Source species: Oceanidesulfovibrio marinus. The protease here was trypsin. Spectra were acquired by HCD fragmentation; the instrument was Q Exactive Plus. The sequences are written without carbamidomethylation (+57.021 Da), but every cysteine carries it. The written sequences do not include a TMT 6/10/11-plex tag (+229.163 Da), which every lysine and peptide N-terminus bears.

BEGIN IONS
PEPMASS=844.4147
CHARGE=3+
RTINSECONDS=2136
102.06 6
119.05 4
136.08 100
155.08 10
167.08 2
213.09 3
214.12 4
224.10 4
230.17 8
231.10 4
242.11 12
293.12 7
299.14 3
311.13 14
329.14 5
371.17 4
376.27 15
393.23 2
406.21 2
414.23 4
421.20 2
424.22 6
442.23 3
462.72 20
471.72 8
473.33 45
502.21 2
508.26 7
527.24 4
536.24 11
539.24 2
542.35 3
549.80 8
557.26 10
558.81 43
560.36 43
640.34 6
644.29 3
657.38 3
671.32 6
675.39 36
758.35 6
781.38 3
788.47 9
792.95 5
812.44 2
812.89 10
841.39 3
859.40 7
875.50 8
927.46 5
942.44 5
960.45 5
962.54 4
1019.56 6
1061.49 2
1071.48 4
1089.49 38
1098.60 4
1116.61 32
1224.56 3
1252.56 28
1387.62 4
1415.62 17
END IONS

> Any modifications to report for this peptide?
No, there is none to report.

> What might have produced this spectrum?
YDYSTTEYYPGSSIDSPK, 99%

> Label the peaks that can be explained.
{"immonium Y": 136.08, "y2": 473.33, "y9^2": 558.81, "y3": 560.36, "b7": 1089.49, "y4": 675.39, "y9": 1116.61, "b8": 1252.56, "b9": 1415.62, "y1": 376.27, "int PGS": 242.11, "int PG": 155.08, "int PGSSID": 557.26, "y5": 788.47, "y6": 875.50, "cleaved tag": 230.17, "y9-18^2": 549.80, "b2": 508.26, "b5": 859.40, "y10^2": 640.34, "immonium E": 102.06, "b4": 758.35, "y8": 1019.56, "b3": 671.32, "int PGSS": 329.14, "b6": 960.45, "b6-18": 942.44, "int PGS-18": 224.10, "int TE": 231.10, "y7": 962.54, "a9": 1387.62, "y9-18": 1098.60, "b7-18": 1071.48, "a8": 1224.56, "int TE-18": 213.09, "y4-18": 657.38, "y3-18": 542.35, "b5-18": 841.39, "int PGSSI": 442.23, "b1": 393.23, "y17-17^2": 1061.49}

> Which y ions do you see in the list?
y1, y2, y3, y4, y5, y6, y7, y8, y9 and y10.

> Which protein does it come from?
DKNYY family protein (E8L03_03295, A0ABX6NBP6), residues 107 to 124.

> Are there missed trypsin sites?
No site was missed.

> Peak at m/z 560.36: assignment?
mz=560.36; ion=y3; description=the last 3 residues (SPK), charge 1+